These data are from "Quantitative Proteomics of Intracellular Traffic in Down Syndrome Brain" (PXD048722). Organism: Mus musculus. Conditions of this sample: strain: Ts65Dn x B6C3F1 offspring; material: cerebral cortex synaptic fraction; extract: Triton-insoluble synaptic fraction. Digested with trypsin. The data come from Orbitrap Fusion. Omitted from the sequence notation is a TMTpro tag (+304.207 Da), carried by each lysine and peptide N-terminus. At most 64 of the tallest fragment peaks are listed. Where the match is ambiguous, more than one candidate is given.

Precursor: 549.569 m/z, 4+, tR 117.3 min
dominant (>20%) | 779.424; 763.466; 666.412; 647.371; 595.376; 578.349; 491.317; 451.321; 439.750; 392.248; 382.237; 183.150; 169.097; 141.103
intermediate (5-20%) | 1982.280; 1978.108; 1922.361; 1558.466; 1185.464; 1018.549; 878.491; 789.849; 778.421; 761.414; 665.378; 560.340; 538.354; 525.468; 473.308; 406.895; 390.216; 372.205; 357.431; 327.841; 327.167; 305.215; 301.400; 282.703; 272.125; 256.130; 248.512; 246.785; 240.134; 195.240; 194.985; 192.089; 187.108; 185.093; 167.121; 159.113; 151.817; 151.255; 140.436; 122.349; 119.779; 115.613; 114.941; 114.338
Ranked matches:
1. SVSSNVASVSPIPAGSK (confidence 0.99)
Molecular formula: C83[13C]14H165N21[15N]4O31 | Monoisotopic mass: 2194.2454 Da | Explained intensity: 65% | Bonds covered: 11 of 16 | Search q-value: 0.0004 | Species: Mus musculus
Peak labels:
141.103,PA-CO internal
159.113,VS-CO internal
169.097,PA internal
185.093,SP internal
187.108,VS internal
305.215,intact tag
382.237,y5²⁺
392.248,b1
451.321,y1
473.308,b2-H2O
491.317,b2
538.354,y2
560.340,b3-H2O
578.349,b3
595.376,y3
647.371,b4-H2O
665.378,b4
666.412,y4
761.414,b5-H2O
763.466,y5
779.424,b5
878.491,b6
1018.549,b8-H2O